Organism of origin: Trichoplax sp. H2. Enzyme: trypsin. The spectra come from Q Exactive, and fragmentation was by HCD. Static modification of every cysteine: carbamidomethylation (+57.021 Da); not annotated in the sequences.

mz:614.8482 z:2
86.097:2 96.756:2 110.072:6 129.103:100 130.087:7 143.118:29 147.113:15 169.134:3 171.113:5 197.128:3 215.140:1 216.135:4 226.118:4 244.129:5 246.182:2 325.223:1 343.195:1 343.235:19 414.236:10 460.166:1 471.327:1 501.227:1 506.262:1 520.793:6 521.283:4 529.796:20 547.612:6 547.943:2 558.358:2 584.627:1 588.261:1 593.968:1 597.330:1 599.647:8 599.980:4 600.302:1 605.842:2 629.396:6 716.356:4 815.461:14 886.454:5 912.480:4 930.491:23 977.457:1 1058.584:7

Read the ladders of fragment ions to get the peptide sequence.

A precursor at m/z 614.8482 with charge 2+ means a neutral mass of 1227.682 Da.

y series from the C-terminal end, starting value H2O + H+ (19.018):
y1 147.113: +128.095 = K
y2 246.182: +99.069 = V
y3 343.235: +97.053 = P
y4 471.327: +128.092 = K
y5 558.358: +87.031 = S
y6 629.396: +71.038 = A
y 815.461: +186.065 = a gap that fits W, or A + D, or E + G (order open)
y 930.491: +115.030 = D
y 1058.584: +128.093 = K
From the last y ion to the whole peptide (MH+): 170.11 = a gap that fits A + V, or G + L/I (order open)

The b series goes from the N-terminus, and its starting value is a proton (1.007):
b2 171.113: +170.106 = a gap that fits A + V, or G + L/I (order open)
b4 414.236: +243.123 = a gap that fits D + K, or R + S (order open)
b 600.302: +186.066 = a gap that fits W, or A + D, or E + G (order open)
b 886.454: +286.152 = an unread stretch
The last b ion falls 324.22 short of MH+ minus water, which corresponds to an unread stretch

Combined: <170.106>KD<186.066>ASKPVK. These steps give only the mass of each gap.

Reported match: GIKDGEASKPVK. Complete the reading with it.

170.106: GI, 170.106 by calculation
186.066: GE, 186.064 by calculation
Calculated mass 1227.682 Da; observed 1227.682 Da.

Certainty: near certain, 99%
Ions assigned:
| m/z | ion |
|---|---|
| 129.103 | y1-H2O |
| 143.118 | a2 |
| 930.491 | y9 |
| 529.796 | y10 2+ |
| 343.235 | y3 |
| 147.113 | y1 |
| 815.461 | y8 |
| 414.236 | b4 |
| 1058.584 | y10 |
| 130.087 | y1-NH3 |
| 629.396 | y6 |
| 520.793 | y10-H2O 2+ |
| 171.113 | b2 |
| 886.454 | b9 |
| 244.129 | internal-KD |
| 521.283 | y10-NH3 2+ |
| 912.480 | y9-H2O |
| 216.135 | internal-SK |
| 197.128 | internal-PV |
| 169.134 | internal-PV-CO |
| 86.097 | L/I immonium |
| 246.182 | y2 |
| 605.842 | prec-H2O 2+ |
| 558.358 | y5 |
| 325.223 | y3-H2O |
| 471.327 | y4 |
| 600.302 | b6 |